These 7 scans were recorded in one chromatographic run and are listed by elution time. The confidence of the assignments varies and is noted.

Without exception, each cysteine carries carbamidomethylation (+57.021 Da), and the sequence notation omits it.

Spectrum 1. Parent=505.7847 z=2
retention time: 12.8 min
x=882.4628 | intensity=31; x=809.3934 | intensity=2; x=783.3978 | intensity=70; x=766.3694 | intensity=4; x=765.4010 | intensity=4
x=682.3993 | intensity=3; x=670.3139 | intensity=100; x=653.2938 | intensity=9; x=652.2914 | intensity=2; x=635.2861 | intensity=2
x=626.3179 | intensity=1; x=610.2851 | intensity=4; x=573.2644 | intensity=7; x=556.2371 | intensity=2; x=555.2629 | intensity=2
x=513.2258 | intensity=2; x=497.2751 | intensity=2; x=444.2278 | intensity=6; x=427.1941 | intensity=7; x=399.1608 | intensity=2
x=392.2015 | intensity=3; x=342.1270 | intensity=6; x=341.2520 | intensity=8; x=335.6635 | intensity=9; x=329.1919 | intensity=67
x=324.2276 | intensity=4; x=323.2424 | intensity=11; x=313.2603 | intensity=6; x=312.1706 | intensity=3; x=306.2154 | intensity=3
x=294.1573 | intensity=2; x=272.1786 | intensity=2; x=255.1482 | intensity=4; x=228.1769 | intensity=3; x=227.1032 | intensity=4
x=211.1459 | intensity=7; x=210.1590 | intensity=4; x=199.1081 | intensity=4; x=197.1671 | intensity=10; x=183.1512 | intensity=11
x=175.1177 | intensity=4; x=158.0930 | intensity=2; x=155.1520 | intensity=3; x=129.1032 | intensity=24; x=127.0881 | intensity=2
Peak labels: y1 +R at 175.1177 | y3 +GP at 329.1919 | y4 +D at 444.2278 | y5 +E at 573.2644 | y6 +P at 670.3139 | y6++ at 335.6635 | y7 +L at 783.3978 | y7++ at 392.2015 | y8 +V at 882.4628 | b3 +KVL at 341.2520 | y1-NH3 at 158.0930 | y2-NH3 at 255.1482 | y3-NH3 at 312.1706 | y4-NH3 at 427.1941 | y5-H2O at 555.2629 | y5-NH3 at 556.2371 | y6-NH3 at 653.2938 | y7-H2O at 765.4010 | y7-NH3 at 766.3694 | b2-H2O at 210.1590 | b2-NH3 at 211.1459 | b3-H2O at 323.2424 | b3-NH3 at 324.2276 | a3 at 313.2603 | parent-NH3++ at 497.2751 | int. PE-CO at 199.1081 | int. PE at 227.1032 | int. PED at 342.1270
Match: KVLPEDGPR
Probability correct: 0.99
Also possible: none in contention

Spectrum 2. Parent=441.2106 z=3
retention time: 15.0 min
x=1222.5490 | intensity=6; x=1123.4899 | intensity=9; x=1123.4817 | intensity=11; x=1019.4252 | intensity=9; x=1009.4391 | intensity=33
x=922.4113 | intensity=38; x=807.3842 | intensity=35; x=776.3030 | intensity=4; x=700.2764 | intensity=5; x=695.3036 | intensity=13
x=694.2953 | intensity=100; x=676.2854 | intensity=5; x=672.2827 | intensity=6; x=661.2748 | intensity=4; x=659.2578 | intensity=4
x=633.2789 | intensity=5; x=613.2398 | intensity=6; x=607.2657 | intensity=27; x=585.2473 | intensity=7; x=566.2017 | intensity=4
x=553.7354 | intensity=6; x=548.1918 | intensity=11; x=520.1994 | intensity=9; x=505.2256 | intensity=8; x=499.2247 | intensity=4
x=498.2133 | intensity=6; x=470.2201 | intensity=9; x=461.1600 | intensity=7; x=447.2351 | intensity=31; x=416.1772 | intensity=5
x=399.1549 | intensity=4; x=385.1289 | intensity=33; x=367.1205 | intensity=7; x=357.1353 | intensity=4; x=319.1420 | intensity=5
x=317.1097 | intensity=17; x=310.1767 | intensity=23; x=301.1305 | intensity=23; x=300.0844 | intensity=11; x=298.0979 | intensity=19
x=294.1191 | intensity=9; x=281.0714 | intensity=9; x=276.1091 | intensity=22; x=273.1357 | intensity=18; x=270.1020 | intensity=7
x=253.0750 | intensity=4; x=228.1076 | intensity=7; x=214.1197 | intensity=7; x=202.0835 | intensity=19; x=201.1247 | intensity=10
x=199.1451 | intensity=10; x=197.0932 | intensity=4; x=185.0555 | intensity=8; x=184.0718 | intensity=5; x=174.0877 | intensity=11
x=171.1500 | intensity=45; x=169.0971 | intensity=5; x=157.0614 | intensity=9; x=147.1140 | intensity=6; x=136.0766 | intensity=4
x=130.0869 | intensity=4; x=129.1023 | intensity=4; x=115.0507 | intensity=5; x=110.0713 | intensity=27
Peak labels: y1 +K at 147.1140 | y2 +Y at 310.1767 | y3 +H at 447.2351 | y4 +C at 607.2657 | y5 +S at 694.2953 | y6 +I at 807.3842 | y7 +D at 922.4113 | y8 +S at 1009.4391 | y8++ at 505.2256 | y9 +N at 1123.4817 | y10 +V at 1222.5490 | b2 +VV at 199.1451 | y1-H2O at 129.1023 | y1-NH3 at 130.0869 | y5-H2O at 676.2854 | y9-NH3++ at 553.7354 | b5-NH3 at 498.2133 | a2 at 171.1500 | int. NS-CO at 174.0877 | int. NS-H2O at 184.0718 | int. IS at 201.1247 | int. NS at 202.0835 | int. VN at 214.1197 | int. CH-CO at 270.1020 | int. HY-CO at 273.1357 | int. CH at 298.0979 | int. HY at 301.1305 | int. NSD at 317.1097 | int. SCH-H2O at 367.1205 | int. SCH at 385.1289 | int. VNSD at 416.1772 | int. CHY at 461.1600 | int. SCHY at 548.1918 | H immonium at 110.0713 | Y immonium at 136.0766 | y5 iso1 at 695.3036
Match: VVNSDISCHYK
Probability correct: 0.99
Also possible: none in contention

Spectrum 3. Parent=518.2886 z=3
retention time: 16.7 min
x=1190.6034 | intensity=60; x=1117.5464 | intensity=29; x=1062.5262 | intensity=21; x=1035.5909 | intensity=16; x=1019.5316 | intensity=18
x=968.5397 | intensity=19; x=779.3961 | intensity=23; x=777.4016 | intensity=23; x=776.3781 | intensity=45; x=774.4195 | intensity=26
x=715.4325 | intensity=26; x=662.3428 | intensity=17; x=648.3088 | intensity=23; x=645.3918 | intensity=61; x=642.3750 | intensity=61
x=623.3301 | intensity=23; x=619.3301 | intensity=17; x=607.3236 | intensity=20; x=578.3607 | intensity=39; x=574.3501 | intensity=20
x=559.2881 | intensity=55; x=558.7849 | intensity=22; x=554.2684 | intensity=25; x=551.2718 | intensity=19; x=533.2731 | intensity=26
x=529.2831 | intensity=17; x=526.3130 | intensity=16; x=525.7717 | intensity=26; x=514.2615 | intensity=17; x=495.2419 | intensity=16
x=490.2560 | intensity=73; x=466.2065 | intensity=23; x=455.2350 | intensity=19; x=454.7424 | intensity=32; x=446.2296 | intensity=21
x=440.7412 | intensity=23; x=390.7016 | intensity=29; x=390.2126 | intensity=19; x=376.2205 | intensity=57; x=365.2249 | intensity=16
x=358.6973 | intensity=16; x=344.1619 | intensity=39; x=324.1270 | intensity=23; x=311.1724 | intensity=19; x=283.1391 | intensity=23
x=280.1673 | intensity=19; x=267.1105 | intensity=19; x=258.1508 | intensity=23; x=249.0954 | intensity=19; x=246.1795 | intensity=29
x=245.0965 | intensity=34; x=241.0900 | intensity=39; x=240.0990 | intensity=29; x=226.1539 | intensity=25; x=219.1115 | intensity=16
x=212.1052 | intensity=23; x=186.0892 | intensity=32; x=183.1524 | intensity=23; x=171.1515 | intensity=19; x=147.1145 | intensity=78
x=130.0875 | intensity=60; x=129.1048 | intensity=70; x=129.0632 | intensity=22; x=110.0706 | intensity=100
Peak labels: y1 +K at 147.1145 | y2 +V at 246.1795 | y6 at 574.3501 | y7 +A at 645.3918 | b2 +KP at 226.1539 | b6 at 642.3750 | b7++ +H at 390.2126 | b8++ +E at 454.7424 | b9++ +A at 490.2560 | b10++ +A at 525.7717 | y1-NH3 at 130.0875 | b4-NH3 at 455.2350 | b6-CH4SO at 578.3607 | b8-NH3++ at 446.2296 | b12-H2O at 1190.6034 | int. GHE at 324.1270 | int. PM(+15.99)V at 344.1619 | H immonium at 110.0706
Match: KPM(+15.99)VLGHEAAGTVVK
Probability correct: 0.99
Also possible: none in contention

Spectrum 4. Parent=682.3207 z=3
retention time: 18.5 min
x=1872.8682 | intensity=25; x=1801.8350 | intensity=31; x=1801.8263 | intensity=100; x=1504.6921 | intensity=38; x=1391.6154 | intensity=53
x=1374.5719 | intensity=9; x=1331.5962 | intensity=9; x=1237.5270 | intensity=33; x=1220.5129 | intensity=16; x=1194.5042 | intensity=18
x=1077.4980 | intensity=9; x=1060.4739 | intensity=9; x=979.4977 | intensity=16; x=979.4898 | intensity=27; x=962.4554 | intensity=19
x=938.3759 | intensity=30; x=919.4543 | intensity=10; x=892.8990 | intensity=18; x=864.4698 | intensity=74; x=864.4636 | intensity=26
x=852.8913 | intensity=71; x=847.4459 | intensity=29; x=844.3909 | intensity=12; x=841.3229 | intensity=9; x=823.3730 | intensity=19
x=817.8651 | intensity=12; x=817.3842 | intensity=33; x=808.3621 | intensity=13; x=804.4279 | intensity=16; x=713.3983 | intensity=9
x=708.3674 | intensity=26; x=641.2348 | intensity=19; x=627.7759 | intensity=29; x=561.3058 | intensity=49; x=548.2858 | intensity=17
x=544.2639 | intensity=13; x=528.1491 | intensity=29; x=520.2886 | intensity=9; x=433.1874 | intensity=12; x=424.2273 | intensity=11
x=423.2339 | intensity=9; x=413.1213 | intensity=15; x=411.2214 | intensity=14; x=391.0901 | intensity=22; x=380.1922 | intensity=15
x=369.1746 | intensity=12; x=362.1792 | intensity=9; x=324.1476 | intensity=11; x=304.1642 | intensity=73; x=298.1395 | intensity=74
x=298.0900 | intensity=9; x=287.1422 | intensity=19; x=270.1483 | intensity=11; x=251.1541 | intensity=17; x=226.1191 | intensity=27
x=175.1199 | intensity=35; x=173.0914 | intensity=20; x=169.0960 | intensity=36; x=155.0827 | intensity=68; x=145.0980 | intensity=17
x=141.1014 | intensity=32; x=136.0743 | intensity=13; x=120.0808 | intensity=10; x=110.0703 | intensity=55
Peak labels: y1 +R at 175.1199 | y2 +E at 304.1642 | y4 +KE at 561.3058 | y6 +FR at 864.4698 | y7 +D at 979.4977 | y9++ +CD at 627.7759 | y10 +H at 1391.6154 | y11 +L at 1504.6921 | y12++ +E at 817.3842 | y13++ +A at 852.8913 | y14 +P at 1801.8263 | y15 +A at 1872.8682 | b2 +AT at 173.0914 | y4-NH3 at 544.2639 | y6-NH3 at 847.4459 | y6-NH3++ at 424.2273 | y7-NH3 at 962.4554 | y8-NH3 at 1077.4980 | y9-NH3 at 1237.5270 | y10-NH3 at 1374.5719 | y12-H2O++ at 808.3621 | y13-NH3++ at 844.3909 | y14-NH3++ at 892.8990 | b2-H2O at 155.0827 | b3-H2O at 226.1191 | a2 at 145.0980 | int. AP-CO at 141.1014 | int. AP at 169.0960 | int. PAE at 298.1395 | int. APAE at 369.1746 | int. ELH at 380.1922 | int. CDD at 391.0901 | int. PAEL at 411.2214 | int. HCD at 413.1213 | int. HCDD at 528.1491 | int. PAELH at 548.2858 | H immonium at 110.0703 | F immonium at 120.0808
Match: ATAPAELHCDDFRKEER
Probability correct: 0.99
Also possible: none in contention

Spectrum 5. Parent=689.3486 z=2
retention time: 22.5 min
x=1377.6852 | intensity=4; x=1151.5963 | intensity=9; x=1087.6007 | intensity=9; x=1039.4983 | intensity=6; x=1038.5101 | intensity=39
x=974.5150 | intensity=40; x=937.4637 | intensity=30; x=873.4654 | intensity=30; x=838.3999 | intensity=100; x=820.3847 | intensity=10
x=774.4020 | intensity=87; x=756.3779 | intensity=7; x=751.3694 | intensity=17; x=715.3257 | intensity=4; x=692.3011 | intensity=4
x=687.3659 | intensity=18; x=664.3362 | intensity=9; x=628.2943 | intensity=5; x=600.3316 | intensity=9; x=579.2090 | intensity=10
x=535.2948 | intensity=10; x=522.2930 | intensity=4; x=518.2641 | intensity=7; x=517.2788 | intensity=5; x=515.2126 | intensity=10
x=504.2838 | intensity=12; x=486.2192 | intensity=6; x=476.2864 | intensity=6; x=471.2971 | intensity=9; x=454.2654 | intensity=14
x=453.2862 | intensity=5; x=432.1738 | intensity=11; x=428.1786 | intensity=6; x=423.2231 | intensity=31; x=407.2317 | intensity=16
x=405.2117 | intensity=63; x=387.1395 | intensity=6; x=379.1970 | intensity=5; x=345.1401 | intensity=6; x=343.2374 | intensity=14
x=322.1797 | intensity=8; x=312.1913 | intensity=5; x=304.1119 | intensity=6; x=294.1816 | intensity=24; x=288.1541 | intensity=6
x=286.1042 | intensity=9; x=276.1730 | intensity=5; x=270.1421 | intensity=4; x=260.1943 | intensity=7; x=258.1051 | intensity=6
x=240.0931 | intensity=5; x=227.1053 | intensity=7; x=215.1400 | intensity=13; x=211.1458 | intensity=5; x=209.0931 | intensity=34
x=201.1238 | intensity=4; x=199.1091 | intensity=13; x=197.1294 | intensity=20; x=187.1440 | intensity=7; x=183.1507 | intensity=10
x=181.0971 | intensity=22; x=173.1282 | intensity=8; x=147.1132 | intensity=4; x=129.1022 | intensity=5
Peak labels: y1 +K at 147.1132 | y2 +L at 260.1943 | y3 +M(+15.99) at 407.2317 | y4 +Q at 535.2948 | y5 +E at 664.3362 | y6 +S at 751.3694 | y7 +S at 838.3999 | y8 +V at 937.4637 | y9 +T at 1038.5101 | y10 +I at 1151.5963 | b2 +EP at 227.1053 | y1-H2O at 129.1022 | y3-CH4SO at 343.2374 | y4-CH4SO at 471.2971 | y4-H2O at 517.2788 | y4-NH3 at 518.2641 | y6-CH4SO at 687.3659 | y7-CH4SO at 774.4020 | y7-H2O at 820.3847 | y8-CH4SO at 873.4654 | y9-CH4SO at 974.5150 | y10-CH4SO at 1087.6007 | b2-H2O at 209.0931 | b3-H2O at 322.1797 | b4-H2O at 423.2231 | b5-H2O at 522.2930 | a2 at 199.1091 | a3 at 312.1913 | int. TVS at 288.1541 | int. SEQ at 345.1401 | int. SSEQ at 432.1738
Match: EPITVSSEQM(+15.99)LK
Probability correct: 0.99
Also possible: none in contention

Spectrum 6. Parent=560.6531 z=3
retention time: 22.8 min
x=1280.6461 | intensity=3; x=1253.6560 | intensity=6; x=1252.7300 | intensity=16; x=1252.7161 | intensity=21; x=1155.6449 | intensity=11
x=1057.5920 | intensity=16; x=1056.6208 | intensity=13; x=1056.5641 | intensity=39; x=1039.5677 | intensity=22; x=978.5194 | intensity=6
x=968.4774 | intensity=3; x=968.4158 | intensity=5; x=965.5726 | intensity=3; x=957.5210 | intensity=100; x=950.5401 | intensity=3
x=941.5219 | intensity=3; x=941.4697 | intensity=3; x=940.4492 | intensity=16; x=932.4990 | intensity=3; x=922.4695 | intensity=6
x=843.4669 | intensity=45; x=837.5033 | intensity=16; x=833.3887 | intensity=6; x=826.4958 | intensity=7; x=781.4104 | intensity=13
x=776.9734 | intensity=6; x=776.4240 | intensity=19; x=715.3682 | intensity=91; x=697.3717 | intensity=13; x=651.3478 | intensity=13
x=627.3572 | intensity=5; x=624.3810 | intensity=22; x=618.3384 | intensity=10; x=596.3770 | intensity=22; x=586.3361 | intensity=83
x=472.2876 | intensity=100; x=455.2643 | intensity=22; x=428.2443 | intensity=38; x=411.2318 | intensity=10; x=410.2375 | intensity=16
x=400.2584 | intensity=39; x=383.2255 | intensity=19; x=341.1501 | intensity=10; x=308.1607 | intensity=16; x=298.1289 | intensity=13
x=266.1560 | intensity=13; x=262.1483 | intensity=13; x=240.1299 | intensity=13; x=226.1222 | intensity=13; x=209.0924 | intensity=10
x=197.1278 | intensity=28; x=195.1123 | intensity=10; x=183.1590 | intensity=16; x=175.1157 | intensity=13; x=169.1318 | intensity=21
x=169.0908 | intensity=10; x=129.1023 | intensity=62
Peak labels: y1 +R at 175.1157 | y2 +S at 262.1483 | y4 +PI at 472.2876 | y5 +N at 586.3361 | y6 +E at 715.3682 | y7 +K at 843.4669 | y8 +N at 957.5210 | y9 +V at 1056.5641 | y10 +V at 1155.6449 | y11 +P at 1252.7161 | y14++ +EGL at 776.4240 | b4 at 428.2443 | b6 +PV at 624.3810 | b9 +VNK at 965.5726 | y4-NH3 at 455.2643 | y6-H2O at 697.3717 | y9-NH3 at 1039.5677 | y11-NH3++ at 618.3384 | b2-H2O at 240.1299 | b4-H2O at 410.2375 | b4-NH3 at 411.2318 | a6 at 596.3770 | int. PV-CO at 169.1318 | int. PV at 197.1278
Match: KEGLPVVNKENPISR
Probability correct: 0.99
Also possible: none in contention

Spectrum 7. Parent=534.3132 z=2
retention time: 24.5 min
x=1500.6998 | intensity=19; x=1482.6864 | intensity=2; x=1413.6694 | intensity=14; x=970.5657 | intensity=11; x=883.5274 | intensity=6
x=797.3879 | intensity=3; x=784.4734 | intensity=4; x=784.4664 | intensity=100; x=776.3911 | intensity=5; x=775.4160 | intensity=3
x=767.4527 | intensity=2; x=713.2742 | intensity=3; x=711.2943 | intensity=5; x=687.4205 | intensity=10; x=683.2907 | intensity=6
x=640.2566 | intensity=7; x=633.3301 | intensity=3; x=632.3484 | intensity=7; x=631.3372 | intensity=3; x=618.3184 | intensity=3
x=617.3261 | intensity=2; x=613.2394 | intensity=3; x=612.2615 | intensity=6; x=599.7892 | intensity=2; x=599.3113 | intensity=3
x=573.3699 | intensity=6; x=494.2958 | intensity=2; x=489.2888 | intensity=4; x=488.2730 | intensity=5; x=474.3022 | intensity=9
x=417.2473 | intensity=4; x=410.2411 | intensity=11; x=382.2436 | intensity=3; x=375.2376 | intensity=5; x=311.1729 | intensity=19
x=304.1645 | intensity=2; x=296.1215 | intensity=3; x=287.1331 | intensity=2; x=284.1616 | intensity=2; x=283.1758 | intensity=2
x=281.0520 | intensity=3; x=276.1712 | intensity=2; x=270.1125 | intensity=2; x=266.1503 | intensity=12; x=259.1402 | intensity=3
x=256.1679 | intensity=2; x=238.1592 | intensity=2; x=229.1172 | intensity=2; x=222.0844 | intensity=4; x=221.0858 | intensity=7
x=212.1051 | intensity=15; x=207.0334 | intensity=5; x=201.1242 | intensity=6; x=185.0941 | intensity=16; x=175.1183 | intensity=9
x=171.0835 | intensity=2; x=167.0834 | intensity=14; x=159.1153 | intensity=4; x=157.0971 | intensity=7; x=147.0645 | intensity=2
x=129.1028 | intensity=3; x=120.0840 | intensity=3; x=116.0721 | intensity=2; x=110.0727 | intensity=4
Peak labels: y8 at 883.5274 | b2 +SP at 185.0941 | b3 +V at 284.1616 | b8 at 784.4664 | y1-H2O at 129.1028 | y7-NH3 at 767.4527 | b2-H2O at 167.0834 | b3-H2O at 266.1503 | a2 at 157.0971 | a3 at 256.1679 | H immonium at 110.0727
Match: SPVKTISAHK
Probability correct: 0.70
Also possible: none in contention

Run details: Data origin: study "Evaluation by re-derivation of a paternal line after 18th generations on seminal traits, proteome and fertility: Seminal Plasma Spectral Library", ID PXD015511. Organism of origin: Oryctolagus cuniculus. The study asks whether 18 generations of selection for daily weight gain in a paternal rabbit line changed semen traits, the seminal plasma and sperm proteome, and fertility, by comparing two groups re-derived from vitrified embryos. These runs form a spectral library: a pool of seminal plasma from both groups, split into gel slices and run in data-dependent mode to support later SWATH quantification. Sample conditions: strain: paternal line R; material: seminal plasma; extract: 1D SDS-PAGE gel slices, in-gel trypsin digest. Proteins were digested with trypsin. These spectra were measured on TripleTOF 5600.